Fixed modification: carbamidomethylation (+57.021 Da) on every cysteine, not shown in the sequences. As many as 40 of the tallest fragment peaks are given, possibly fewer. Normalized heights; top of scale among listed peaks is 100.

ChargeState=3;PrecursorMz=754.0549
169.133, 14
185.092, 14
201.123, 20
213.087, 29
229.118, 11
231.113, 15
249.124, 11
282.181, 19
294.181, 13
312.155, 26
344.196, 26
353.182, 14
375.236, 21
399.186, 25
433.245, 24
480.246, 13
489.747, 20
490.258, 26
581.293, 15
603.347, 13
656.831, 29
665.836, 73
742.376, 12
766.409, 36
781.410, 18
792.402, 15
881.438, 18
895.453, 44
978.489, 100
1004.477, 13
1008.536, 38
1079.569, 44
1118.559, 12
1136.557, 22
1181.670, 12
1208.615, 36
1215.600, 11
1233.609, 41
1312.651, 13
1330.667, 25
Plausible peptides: {"FTLAVSPVDPPGTPDYIDVTR": "99%"}
Error: +0.2 ppm
Bond coverage: 11 of 20
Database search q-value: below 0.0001
Protein match: Titin (Ttn, A2ASS6)
Measured neutral mass: 2259.143 Da
Order not fixed by the main ion series: F1-T2, L3-A4, V5-D9, G12-T13, V19-R21
Assigned peaks: y8 = 978.489, y12++ = 665.836, y11 = 1233.609, y6 = 766.409, internal DP = 213.087, y12-H2O++ = 656.831, internal PVD = 312.155, b3-H2O = 344.196, y4 = 490.258, y12 = 1330.667, internal SPVD = 399.186, b4 = 433.245, y10 = 1136.557, y3 = 375.236, y8++ = 489.747, y7 = 881.438, b2-H2O = 231.113, internal SP = 185.092, internal PPGT = 353.182, y5 = 603.347, y12-H2O = 1312.651, internal ID = 229.118, b2 = 249.124, y11-H2O = 1215.600
Apparently also in the isolation window: LSVEALNSLTGEFK/2 at m/z 754.40, with b2 = 201.123, y2 = 294.181, y4 = 480.246, y5 = 581.293, y7 = 781.410, y8 = 895.453, y9 = 1008.536, y10 = 1079.569, y11 = 1208.615

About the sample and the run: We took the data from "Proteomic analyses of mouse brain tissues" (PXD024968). In terms of species, the sample is from Mus musculus. Digestion enzyme: trypsin. The spectra come from Q Exactive HF, and fragmentation was by HCD.